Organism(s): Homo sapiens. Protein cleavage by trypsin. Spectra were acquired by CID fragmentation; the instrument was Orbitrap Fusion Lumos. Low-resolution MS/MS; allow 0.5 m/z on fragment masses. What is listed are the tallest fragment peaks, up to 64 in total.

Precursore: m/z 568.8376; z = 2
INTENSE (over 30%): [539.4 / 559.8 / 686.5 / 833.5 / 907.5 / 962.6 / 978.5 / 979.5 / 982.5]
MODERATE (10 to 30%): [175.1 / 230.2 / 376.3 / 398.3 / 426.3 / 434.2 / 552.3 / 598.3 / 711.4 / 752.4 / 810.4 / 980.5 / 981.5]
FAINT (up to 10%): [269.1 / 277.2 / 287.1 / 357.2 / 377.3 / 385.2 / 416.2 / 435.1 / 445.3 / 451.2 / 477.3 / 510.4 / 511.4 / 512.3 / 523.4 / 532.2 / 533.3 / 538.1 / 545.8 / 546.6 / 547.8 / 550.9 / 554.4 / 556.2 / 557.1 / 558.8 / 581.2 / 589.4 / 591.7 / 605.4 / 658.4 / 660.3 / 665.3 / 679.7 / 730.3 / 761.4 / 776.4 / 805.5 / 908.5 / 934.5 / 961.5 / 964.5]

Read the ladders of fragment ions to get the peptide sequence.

From precursor m/z 568.8376 and charge 2+, the neutral mass comes to 1135.661 Da.

The y series is read from the C-terminus and starts from water plus a proton (19.018):
y1 175.1: +156.1 = R
y3 451.2: +276.1 = tentatively E + F, or E + M(+15.99), or L/I + Y, order unknown
y4 598.3: +147.1 = F
y5 711.4: +113.1 = L/I
y6 810.4: +99.0 = V
Final y -> MH+: 326.3 = P with the terminal +229.16

Start at 1.007 (a proton) and follow the b series from the N-terminus:
b2 426.3: +425.3 = tentatively P + V, after taking off the terminal +229.16, order unknown
b3 539.4: +113.1 = L/I
b4 686.5: +147.1 = F
b5 833.5: +147.0 = F
b6 962.6: +129.1 = E
Gap between the last b ion and the whole peptide (MH+, less water): 156.1 = R

The spectrum matches (+229.16)-PVLFFER, whose calculated mass is 1135.659 Da. Note that the steps do not separate L from I.

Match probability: 99%
Matched peaks: b6 962.6 | b4 686.5 | b5 833.5 | b3 539.4 | precursor-H2O^2+ 559.8 | b2 426.3 | y1 175.1 | y5 711.4 | y4 598.3 | y3-NH3 434.2 | y6 810.4 | a2 398.3 | y3 451.2 | y2-NH3 287.1 | a5 805.5 | a3 511.4 | y4-NH3 581.2 | y3-NH3 M+1 435.1